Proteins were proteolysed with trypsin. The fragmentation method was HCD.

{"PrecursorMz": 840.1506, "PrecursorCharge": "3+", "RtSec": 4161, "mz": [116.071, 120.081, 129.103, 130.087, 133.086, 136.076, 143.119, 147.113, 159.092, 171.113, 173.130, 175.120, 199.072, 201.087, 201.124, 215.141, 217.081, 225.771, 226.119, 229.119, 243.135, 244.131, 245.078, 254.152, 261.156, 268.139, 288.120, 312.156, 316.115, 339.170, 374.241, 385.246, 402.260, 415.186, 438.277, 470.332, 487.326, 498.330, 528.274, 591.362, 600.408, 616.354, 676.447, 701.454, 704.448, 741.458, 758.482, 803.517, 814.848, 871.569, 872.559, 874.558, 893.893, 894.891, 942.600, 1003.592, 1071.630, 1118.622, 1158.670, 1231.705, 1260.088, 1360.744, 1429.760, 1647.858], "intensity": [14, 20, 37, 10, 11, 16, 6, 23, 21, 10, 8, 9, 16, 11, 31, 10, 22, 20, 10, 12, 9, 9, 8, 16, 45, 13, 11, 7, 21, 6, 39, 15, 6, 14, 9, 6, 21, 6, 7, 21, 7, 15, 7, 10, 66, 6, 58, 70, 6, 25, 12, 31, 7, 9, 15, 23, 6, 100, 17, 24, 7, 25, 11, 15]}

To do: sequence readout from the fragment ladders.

The precursor's neutral mass is 2517.430 Da, given m/z 840.1506 and charge 3+.

The y ions, taken from the C-terminus, build up from water plus a proton (19.018):
y1 147.113: +128.095 = K
y2 261.156: +114.043 = N
y3 374.241: +113.085 = L/I
y4 487.326: +113.085 = L/I
y5 600.408: +113.082 = L/I
y6 701.454: +101.046 = T
y7 758.482: +57.028 = G
y8 871.569: +113.087 = L/I
y9 942.600: +71.031 = A
y10 1071.630: +129.030 = E
y11 1158.670: +87.040 = S
Final y -> MH+: 1359.77 = a gap of unknown composition

Reading from the N-terminal end, the b series starts at a proton (1.007):
b ion 268.139: +267.132 = a gap of unknown composition
b ion 591.362: +323.223 = a gap of unknown composition
b ion 704.448: +113.086 = L/I
b ion 803.517: +99.069 = V
b ion 874.558: +71.041 = A
b ion 1003.592: +129.034 = E
b ion 1118.622: +115.030 = D
b ion 1231.705: +113.083 = L/I
b ion 1360.744: +129.039 = E
b ion 1647.858: +287.114 = a gap that fits T + W (order open)

Reading, N- to C-terminus: (267.132 Da)(323.223 Da)LVAEDLESEALGTLLLNK (unresolved stretches are given as masses). L = Leu or Ile.

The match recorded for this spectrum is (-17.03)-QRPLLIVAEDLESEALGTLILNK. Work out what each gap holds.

267.132 Da is (-17.03)-QR, whose residues add up to 267.133.
323.223 Da is PLL, whose residues add up to 323.221.
The peptide's calculated mass is 2517.405 Da.

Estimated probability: 90%
Fragment assignments:
  147.113 y(1)
  261.156 y(2)
  374.241 y(3)
  487.326 y(4)
  600.408 y(5)
  701.454 y(6)
  758.482 y(7)
  871.569 y(8)
  942.600 y(9)
  1071.630 y(10)
  1158.670 y(11)
  268.139 b(2)
  591.362 b(5)
  704.448 b(6)
  803.517 b(7)
  402.260 b(7)++
  874.558 b(8)
  1003.592 b(9)
  1118.622 b(10)
  1231.705 b(11)
  616.354 b(11)++
  1360.744 b(12)
  1647.858 b(15)
  129.103 y(1)-H2O
  130.087 y(1)-NH3
  244.131 y(2)-NH3
  741.458 y(7)-NH3
  1429.760 b(13)-H2O
  676.447 a(6)
  143.119 internal-VA-CO
  171.113 internal-VA
  199.072 internal-ES-H2O
  201.087 internal-AE
  201.124 internal-DL-CO
  215.141 internal-TL
  217.081 internal-ES
  229.119 internal-DL
  243.135 internal-LE
  245.078 internal-ED
  288.120 internal-SEA
  316.115 internal-AED
  385.246 internal-LGTL
  415.186 internal-VAED